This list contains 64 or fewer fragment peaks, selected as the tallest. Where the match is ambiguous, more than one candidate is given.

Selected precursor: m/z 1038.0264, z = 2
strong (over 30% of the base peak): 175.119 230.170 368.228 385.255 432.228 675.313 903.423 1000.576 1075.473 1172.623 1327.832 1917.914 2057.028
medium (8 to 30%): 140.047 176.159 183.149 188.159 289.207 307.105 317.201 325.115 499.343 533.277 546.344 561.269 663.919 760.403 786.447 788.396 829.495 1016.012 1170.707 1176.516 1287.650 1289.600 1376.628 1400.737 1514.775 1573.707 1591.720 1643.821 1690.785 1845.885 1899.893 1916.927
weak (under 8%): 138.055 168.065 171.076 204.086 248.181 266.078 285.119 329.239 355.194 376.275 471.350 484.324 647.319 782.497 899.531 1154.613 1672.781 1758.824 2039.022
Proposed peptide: (+229.16)-SDENLDGDTLSQSVPLR
ID confidence: 99%
PTMs: a TMT 6/10/11-plex tag on the N-terminus
Chemical formula: C83[13C]4H144N23[15N]O34
Monoisotopic mass: 2074.0381 Da
Mass error: +0.1 ppm
Bonds covered: 13 of 16
Measured neutral mass: 2074.038 Da
Order taken from the database: G7-D8, Q12-S13, P15-L16
Fragment ions: y1 175.12, y3 385.26, y4 484.32, y7 786.45, y8 899.53, y9 1000.58, y11 1172.62, y12 1287.65, y13 1400.74, y14 1514.78, y15 1643.82, b1 317.20, b2 432.23, b3 561.27, b4 675.31, b5 788.40, b6 903.42, b8 1075.47, b9 1176.52, b10 1289.60, b11 1376.63, b13 1591.72, b14 1690.79, y3-NH3 368.23, y11-H2O 1154.61, b13-H2O 1573.71, b14-H2O 1672.78, a1 289.21, a3 533.28, a4 647.32, a5 760.40, cleaved tag 230.17

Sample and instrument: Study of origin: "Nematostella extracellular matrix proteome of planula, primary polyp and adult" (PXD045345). Species sampled: Nematostella vectensis. The sample: material: decellularized mesoglea (extracellular matrix). The sample was digested using trypsin. Data acquired on Q Exactive.